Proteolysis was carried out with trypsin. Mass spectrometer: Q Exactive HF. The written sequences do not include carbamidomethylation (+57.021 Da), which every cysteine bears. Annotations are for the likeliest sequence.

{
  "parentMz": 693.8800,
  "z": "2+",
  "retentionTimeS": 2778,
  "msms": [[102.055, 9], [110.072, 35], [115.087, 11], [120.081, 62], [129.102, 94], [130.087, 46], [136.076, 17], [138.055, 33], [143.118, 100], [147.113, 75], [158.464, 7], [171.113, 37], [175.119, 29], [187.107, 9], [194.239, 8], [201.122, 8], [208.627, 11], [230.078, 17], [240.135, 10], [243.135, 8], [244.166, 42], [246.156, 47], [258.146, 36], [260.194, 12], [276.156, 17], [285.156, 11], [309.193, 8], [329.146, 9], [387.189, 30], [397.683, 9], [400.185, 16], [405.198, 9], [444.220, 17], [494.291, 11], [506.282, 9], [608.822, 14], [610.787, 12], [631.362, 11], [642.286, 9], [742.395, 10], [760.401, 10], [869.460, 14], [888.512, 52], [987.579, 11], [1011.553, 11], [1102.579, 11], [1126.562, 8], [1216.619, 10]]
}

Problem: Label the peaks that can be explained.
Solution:
147.113 y1 +K
276.156 y2 +E
405.198 y3 +E
631.362 y5 +LI
760.401 y6 +E
888.512 y7 +K
987.579 y8 +V
494.291 y8^2
1102.579 y9 +D
1216.619 y10 +N
608.822 y10^2
171.113 b2 +GI
285.156 b3 +N
400.185 b4 +D
869.460 b8
129.102 y1-18
130.087 y1-17
258.146 y2-18
387.189 y3-18
742.395 y6-18
143.118 a2
230.078 ND internal
243.135 EL internal
329.146 NDV internal
102.055 imm. E

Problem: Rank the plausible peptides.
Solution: GINDVKELIEEK
Certainty: confident

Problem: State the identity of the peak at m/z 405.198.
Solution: Ion: y3. m/z: 405.198. Corresponds to the last 3 residues (EEK), charge 1+.